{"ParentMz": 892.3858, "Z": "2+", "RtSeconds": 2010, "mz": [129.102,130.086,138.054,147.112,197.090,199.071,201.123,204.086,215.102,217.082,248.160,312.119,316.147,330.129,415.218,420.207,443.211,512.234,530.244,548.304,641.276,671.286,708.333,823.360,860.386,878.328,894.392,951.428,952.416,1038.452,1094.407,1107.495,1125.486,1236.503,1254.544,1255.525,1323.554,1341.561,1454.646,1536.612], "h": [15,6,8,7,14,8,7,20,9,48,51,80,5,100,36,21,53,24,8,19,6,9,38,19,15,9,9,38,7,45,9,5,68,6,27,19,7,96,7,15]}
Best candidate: [+42.0106]-ATDISESSGADC[+57.0215]KGDTK
P(correct): 99%
Calculated monoisotopic mass: 1782.7578 Da
Precursor error: -0.4 ppm
Explained intensity: 90%
Bonds covered: 14 of 16
Source protein: Density-regulated protein (Denr, Q9CQJ6)
Protein positions: 2-18
Stretches of unproven order: A1-T2, G14-D15
Ions assigned: 147.112 -> y1; 248.160 -> y2; 420.207 -> y4; 548.304 -> y5; 708.333 -> y6; 823.360 -> y7; 894.392 -> y8; 951.428 -> y9; 1038.452 -> y10; 1125.486 -> y11; 1254.544 -> y12; 1341.561 -> y13; 671.286 -> y13^2+; 1454.646 -> y14; 215.102 -> b2; 330.129 -> b3; 443.211 -> b4; 530.244 -> b5; 1536.612 -> b15; 129.102 -> y1-18; 130.086 -> y1-17; 1236.503 -> y12-18; 1323.554 -> y13-18; 197.090 -> b2-18; 312.119 -> b3-18; 512.234 -> b5-18; 641.276 -> b6-18; 415.218 -> a4; 199.071 -> int. TD-18; 201.123 -> int. IS; 217.082 -> int. TD

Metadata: Species of origin: Mus musculus. Conditions of this sample: material: whole brain; genotype: microglia-specific Grb2 knockout (Cx3cr1-Cre Grb2 fl/fl); health: hydrocephalus. Protease for the digest: trypsin. Fragmentation: HCD; instrument: Q Exactive Plus.